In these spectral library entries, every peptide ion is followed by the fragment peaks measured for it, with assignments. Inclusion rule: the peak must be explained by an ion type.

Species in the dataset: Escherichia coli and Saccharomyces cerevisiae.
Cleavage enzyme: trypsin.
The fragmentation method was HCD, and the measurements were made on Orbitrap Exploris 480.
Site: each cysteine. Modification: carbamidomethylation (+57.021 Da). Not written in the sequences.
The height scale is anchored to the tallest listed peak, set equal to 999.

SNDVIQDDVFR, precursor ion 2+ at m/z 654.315
[
120.081 Th, 95 = imm F;
175.119 Th, 213 = y1;
185.057 Th, 83 = b2-NH3;
202.082 Th, 338 = b2;
230.078 Th, 66 = internal ND;
242.151 Th, 67 = internal IQ;
244.093 Th, 50 = internal QD;
299.099 Th, 50 = b3-H2O;
300.082 Th, 163 = b3-NH3;
317.109 Th, 953 = b3;
317.154 Th, 53 = y5-H2O++;
322.188 Th, 69 = y2;
388.182 Th, 118 = a4;
416.177 Th, 143 = b4;
421.256 Th, 157 = y3;
536.282 Th, 156 = y4;
651.311 Th, 218 = y5;
761.360 Th, 66 = y6-H2O;
762.345 Th, 124 = y6-NH3;
779.368 Th, 599 = y6;
892.451 Th, 999 = y7;
991.512 Th, 200 = y8;
1106.551 Th, 199 = y9
]
Reliability: very strong

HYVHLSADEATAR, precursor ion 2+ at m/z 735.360
[
175.119 Th, 182 = y1;
273.136 Th, 683 = a2;
301.128 Th, 965 = b2;
382.188 Th, 535 = b3-H2O;
400.198 Th, 485 = b3;
535.761 Th, 347 = y10++;
547.287 Th, 333 = y5;
666.832 Th, 257 = y12++;
820.379 Th, 488 = y8;
933.466 Th, 786 = y9;
1070.528 Th, 999 = y10;
1169.594 Th, 943 = y11
]
Reliability: very strong

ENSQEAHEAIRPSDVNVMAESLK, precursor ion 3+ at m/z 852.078
[
129.102 Th, 216 = y1-H2O;
130.086 Th, 143 = y1-NH3;
147.113 Th, 290 = y1;
216.099 Th, 110 = a2;
226.083 Th, 170 = b2-H2O;
244.094 Th, 115 = b2;
260.196 Th, 174 = y2;
313.111 Th, 135 = b3-H2O;
347.230 Th, 205 = y3;
815.429 Th, 183 = y15++;
846.077 Th, 548 = parent-H2O+++;
846.405 Th, 999 = parent-NH3+++;
879.961 Th, 274 = y16++;
889.413 Th, 229 = b16++;
930.447 Th, 162 = b17-NH3++;
938.953 Th, 147 = b17++;
948.479 Th, 374 = y17++;
984.006 Th, 373 = y18++;
995.964 Th, 129 = b18-NH3++;
1004.476 Th, 260 = b18++;
1048.514 Th, 351 = y19++;
1104.524 Th, 185 = b20++;
1156.079 Th, 216 = y21++
]
Reliability: very strong

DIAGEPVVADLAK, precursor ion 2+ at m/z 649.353
[
129.066 Th, 79 = internal AG;
129.102 Th, 147 = y1-H2O;
130.087 Th, 66 = y1-NH3;
143.118 Th, 82 = internal VA-CO;
147.113 Th, 101 = y1;
157.134 Th, 60 = internal IA-CO;
159.077 Th, 42 = internal GE-CO;
169.134 Th, 74 = internal PV-CO;
171.113 Th, 203 = internal VA;
185.129 Th, 49 = internal IA;
187.072 Th, 75 = internal GE;
197.128 Th, 76 = internal PV;
201.123 Th, 999 = a2;
218.151 Th, 113 = y2;
229.118 Th, 402 = b2;
258.107 Th, 97 = internal AGE;
272.159 Th, 44 = a3;
296.197 Th, 54 = internal PVV;
300.155 Th, 124 = b3;
331.235 Th, 41 = y3;
357.178 Th, 78 = b4;
406.749 Th, 161 = y8++;
446.263 Th, 49 = y4;
482.264 Th, 132 = internal PVVAD;
517.297 Th, 126 = y5;
616.368 Th, 113 = y6;
812.489 Th, 528 = y8;
998.558 Th, 183 = y10;
1069.593 Th, 231 = y11
]
Reliability: very strong

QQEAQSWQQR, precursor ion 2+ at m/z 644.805
[
175.119 Th, 432 = y1;
239.114 Th, 301 = b2-H2O;
240.098 Th, 777 = b2-NH3;
303.175 Th, 213 = y2;
369.142 Th, 533 = b3-NH3;
431.234 Th, 297 = y3;
439.193 Th, 170 = b4-H2O;
440.178 Th, 236 = b4-NH3;
617.309 Th, 285 = y4;
635.798 Th, 999 = parent-H2O++;
704.346 Th, 959 = y5;
832.411 Th, 534 = y6;
903.437 Th, 488 = y7;
1032.485 Th, 623 = y8
]
Reliability: very strong